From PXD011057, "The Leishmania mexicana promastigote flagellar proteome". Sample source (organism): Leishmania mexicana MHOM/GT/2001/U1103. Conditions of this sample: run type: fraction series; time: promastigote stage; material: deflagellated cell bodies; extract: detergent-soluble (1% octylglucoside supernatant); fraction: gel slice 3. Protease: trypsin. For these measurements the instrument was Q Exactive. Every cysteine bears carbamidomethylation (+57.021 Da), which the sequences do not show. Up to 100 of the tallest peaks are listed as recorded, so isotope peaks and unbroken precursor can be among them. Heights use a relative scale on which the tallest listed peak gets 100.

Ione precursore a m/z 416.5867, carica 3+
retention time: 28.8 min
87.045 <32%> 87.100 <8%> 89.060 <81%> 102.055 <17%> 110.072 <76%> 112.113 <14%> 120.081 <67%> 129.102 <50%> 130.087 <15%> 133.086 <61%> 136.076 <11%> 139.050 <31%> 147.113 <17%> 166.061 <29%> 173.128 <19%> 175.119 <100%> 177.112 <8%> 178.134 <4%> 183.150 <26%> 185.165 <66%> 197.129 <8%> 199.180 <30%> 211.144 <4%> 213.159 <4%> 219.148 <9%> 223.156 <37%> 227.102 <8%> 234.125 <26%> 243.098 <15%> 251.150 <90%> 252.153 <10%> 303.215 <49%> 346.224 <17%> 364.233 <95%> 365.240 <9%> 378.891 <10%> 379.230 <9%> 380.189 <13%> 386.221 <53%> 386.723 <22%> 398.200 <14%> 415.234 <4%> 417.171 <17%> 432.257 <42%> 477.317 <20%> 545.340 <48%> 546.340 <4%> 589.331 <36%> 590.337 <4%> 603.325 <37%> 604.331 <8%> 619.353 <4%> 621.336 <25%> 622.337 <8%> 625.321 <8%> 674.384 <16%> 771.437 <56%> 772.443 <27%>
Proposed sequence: LHIIPELEKR
Estimated probability: 99%
Modifications: none
Monoisotopic mass: 1246.7398 Da
Precursor mass error: -1.2 ppm
Intensity explained: 51%
Bonds covered: 9 of 9
Order not fixed by the main ion series: none
What each peak is: 175.12: y1, 303.22: y2, 432.26: y3, 545.34: y4, 674.38: y5, 771.44: y6, 386.22: y6 2+, 378.89: y9 3+, 251.15: b2, 364.23: b3, 477.32: b4, 346.22: b3-H2O, 223.16: a2, 183.15: internal IP-CO, 211.14: internal IP, 227.10: internal PE, 102.06: imm(E), 110.07: imm(H), 252.15: b2 13C, 365.24: b3 13C, 386.72: y6 2+ 13C, 546.34: y4 13C, 772.44: y6 13C